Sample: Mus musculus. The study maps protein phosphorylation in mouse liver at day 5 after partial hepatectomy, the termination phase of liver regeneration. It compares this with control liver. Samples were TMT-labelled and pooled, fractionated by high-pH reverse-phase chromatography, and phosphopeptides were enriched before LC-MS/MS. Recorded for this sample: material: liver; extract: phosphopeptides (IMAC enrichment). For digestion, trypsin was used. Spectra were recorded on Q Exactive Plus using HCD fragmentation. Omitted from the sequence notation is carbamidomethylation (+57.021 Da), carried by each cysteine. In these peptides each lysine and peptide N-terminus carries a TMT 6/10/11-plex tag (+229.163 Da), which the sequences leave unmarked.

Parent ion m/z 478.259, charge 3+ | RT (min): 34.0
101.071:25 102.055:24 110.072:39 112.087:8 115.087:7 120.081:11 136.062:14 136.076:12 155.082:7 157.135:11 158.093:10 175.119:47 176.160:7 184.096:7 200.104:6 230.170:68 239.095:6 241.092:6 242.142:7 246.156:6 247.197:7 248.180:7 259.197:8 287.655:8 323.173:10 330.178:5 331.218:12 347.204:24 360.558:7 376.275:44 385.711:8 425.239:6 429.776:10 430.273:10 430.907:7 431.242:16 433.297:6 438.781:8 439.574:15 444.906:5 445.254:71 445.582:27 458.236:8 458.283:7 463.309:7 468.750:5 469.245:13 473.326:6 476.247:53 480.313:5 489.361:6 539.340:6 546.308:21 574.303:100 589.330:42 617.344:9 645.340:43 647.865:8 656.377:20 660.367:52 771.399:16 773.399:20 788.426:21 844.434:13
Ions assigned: {"y1": 175.119, "y2": 246.156, "y3": 347.204, "y4": 476.247, "y5": 589.330, "y6": 660.367, "y7": 788.426, "b1": 331.218, "b3": 574.303, "b4": 645.340, "b5": 773.399, "b6": 844.434, "y1-NH3": 158.093, "y3-NH3": 330.178, "y4-H2O": 458.236, "y7-NH3": 771.399, "y7-H2O++": 385.711, "a3": 546.308, "a4": 617.344, "int. AQ": 200.104, "immonium Q": 101.071, "immonium E": 102.055, "immonium R-NH3": 112.087, "intact tag": 230.170}
Interpretation: TNEAQAIETAR - almost certain, 99%
Molecular formula: C56[13C]4H102N17[15N]O22
Matched intensity: 57%
Backbone bonds with an ion: 9 of 10
Protein match: Ubiquitin-conjugating enzyme E2 N (Ube2n, P61089)
Position in protein: 131-141
Precursor neutral mass: 1431.755 Da